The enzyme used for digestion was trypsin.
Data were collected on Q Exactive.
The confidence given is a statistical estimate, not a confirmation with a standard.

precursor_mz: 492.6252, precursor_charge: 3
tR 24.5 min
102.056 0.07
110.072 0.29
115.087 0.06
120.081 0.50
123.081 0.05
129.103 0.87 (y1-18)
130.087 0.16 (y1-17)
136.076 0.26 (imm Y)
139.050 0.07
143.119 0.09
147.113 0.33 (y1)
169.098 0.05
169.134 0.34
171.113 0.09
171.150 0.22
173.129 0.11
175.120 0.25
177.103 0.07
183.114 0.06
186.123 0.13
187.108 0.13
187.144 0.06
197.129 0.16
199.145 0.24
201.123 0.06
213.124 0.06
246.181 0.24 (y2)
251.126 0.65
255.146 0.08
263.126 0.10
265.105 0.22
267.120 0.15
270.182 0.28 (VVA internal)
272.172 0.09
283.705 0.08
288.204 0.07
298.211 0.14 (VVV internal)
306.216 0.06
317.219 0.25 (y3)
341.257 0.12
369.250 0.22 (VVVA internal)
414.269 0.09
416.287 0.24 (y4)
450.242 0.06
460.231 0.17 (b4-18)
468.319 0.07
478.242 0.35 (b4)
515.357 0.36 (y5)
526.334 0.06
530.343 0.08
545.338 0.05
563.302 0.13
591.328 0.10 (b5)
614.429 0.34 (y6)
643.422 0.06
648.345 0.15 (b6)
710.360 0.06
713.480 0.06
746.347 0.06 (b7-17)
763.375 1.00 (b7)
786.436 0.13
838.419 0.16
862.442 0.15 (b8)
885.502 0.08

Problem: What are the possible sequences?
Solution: RYASLGDVVVVAVK
Estimated confidence: confident